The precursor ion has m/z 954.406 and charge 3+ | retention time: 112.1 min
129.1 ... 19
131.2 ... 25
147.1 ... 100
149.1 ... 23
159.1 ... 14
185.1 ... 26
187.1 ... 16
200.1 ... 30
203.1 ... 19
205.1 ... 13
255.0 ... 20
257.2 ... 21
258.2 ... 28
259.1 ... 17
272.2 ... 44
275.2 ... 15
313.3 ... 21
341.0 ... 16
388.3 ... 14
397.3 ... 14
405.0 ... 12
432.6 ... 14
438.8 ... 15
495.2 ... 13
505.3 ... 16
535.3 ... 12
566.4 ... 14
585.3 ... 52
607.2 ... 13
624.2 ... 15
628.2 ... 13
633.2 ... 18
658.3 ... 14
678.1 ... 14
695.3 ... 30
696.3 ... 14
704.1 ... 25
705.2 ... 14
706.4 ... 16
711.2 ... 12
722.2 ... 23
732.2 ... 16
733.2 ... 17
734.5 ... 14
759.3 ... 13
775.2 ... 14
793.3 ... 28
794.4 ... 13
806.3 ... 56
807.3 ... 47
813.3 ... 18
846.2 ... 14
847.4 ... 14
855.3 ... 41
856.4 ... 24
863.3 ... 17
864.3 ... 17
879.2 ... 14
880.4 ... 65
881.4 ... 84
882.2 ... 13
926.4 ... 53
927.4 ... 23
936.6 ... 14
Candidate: EM[Oxidation]MDQAAAQLAQDNC[Carbamidomethyl]ELAC[Carbamidomethyl]C[Carbamidomethyl]FIQK
Match probability: 0.75
Could also be: EMM[Oxidation]DQAAAQLAQDNC[Carbamidomethyl]ELAC[Carbamidomethyl]C[Carbamidomethyl]FIQK, 0.20
These differ only in where the modification sits.
Source protein: CCR4-NOT transcription complex subunit 1 (Cnot1, Q6ZQ08)
Location: 1485-1508
Organism: Mus musculus
Peak annotations for the leading candidate:
y1-H2O 129.1
y1 147.1
y2 275.2
y3 388.3
y4 535.3
y9(2+) 585.3
b5-H2O 633.2
y5 695.3
y5 13C 696.3
b6 722.2
b7-H2O 775.2
b7 793.3
b7 13C 794.4
b8-H2O 846.2
b15(2+) 847.4
y6 855.3
y6 13C 856.4
b8 864.3
y14(2+) 879.2
y7 926.4
y7 13C 927.4

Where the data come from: Sample from Mus musculus. Conditions of this sample: material: foetal testis; time: embryonic day 16.5; genotype: wild type; treatment: benzonase; extract: anti-HA immunoprecipitation. The digesting enzyme was trypsin. Acquisition: HCD on Orbitrap Fusion Lumos. Fragment masses are of low resolution, good to about 0.5 m/z.